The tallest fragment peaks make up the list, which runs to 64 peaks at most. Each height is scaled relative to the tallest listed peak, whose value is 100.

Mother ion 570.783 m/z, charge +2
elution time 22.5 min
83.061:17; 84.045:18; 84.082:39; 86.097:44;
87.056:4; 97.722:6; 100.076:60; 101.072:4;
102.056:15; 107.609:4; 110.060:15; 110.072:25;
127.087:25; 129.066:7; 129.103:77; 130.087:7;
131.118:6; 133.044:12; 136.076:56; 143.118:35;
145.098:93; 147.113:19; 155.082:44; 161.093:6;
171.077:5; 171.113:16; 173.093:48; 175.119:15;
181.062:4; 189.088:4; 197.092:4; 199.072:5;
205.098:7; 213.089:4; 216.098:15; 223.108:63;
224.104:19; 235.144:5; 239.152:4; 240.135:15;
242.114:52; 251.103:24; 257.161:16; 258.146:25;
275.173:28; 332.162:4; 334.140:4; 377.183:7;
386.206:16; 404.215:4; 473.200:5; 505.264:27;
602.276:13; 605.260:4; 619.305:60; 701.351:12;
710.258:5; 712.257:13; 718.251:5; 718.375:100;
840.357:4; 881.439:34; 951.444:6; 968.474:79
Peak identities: 147.113 is y1 +K; 275.173 is y2 +Q; 404.215 is y3 +E; 505.264 is y4 +T; 619.305 is y5 +N; 718.375 is y6 +V; 881.439 is y7 +Y; 968.474 is y8 +S; 173.093 is b2 +AT; 129.103 is y1-18; 130.087 is y1-17; 257.161 is y2-18; 258.146 is y2-17; 386.206 is y3-18; 602.276 is y5-17; 701.351 is y6-17; 951.444 is y8-17; 155.082 is b2-18; 242.114 is b3-18; 145.098 is a2; 161.093 is internal TS-28; 171.077 is internal TS-18; 189.088 is internal TS; 216.098 is internal NT; 223.108 is internal SY-28; 251.103 is internal SY; 377.183 is internal YVN; 473.200 is internal NTEQ; 84.045 is E-18 immonium; 84.082 is K-17 immonium; 87.056 is N immonium; 101.072 is Q immonium; 102.056 is E immonium; 136.076 is Y immonium
Proposed peptide: ATSYVNTEQK [99%]
Modified residues: none
Protein: Uncharacterized protein (NEMVEDRAFT_v1g175175, A7SWZ6)
Position in protein: 26-35
Neutral mass: 1139.551 Da
Order not fixed by the main ion series: A1-T2

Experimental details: organism=Nematostella vectensis. The sample: material: whole polyps (3 females pooled); strain: North Carolina population; treatment: control (20 °C, normal conditions). Digestion enzyme: trypsin. Instrument: Q Exactive; fragmentation: HCD.